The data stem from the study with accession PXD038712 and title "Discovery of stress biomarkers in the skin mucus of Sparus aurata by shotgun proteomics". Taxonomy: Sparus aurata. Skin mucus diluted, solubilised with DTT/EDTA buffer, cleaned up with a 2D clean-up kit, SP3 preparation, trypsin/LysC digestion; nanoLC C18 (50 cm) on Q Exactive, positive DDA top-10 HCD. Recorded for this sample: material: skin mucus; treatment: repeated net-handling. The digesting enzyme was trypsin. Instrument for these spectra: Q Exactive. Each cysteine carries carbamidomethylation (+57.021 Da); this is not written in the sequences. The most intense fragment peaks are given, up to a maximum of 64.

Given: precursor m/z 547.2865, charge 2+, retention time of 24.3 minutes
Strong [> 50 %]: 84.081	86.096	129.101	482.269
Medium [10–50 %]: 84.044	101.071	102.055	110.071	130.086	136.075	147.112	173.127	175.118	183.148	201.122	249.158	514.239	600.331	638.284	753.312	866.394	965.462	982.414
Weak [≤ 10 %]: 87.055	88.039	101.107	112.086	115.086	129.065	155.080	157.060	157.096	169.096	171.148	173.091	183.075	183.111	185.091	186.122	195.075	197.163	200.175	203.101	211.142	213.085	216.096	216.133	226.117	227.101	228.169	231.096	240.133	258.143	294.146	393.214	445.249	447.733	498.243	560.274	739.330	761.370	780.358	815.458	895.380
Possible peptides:
1. KVIDYNGER (prob. 99%)
Mods: none; Monoisotopic mass: 1092.5564 Da; Precursor mass error: +1.9 ppm; Protein match: Protein disulfide-isomerase (P4HB, A0A671TNP4); Position in protein: 451-459
Fragment ions: y1 = 175.118; y5 = 638.284; y6 = 753.312; y7 = 866.394; y8 = 965.462; b2 = 228.169; b2-NH3 = 211.142; a1 = 101.107; a2 = 200.175; imm. E-H2O = 84.044; imm. K-NH3 = 84.081; imm. L/I = 86.096; imm. N = 87.055; imm. D = 88.039; imm. E = 102.055; imm. R-NH3 = 112.086; imm. Y = 136.075
Looks chimeric with: ISDGYDQAAR, charge 2, m/z 548.26; its peaks: b2 = 201.122; y4 = 445.249; y5 = 560.274; y7 = 780.358; y8 = 895.380; y9 = 982.414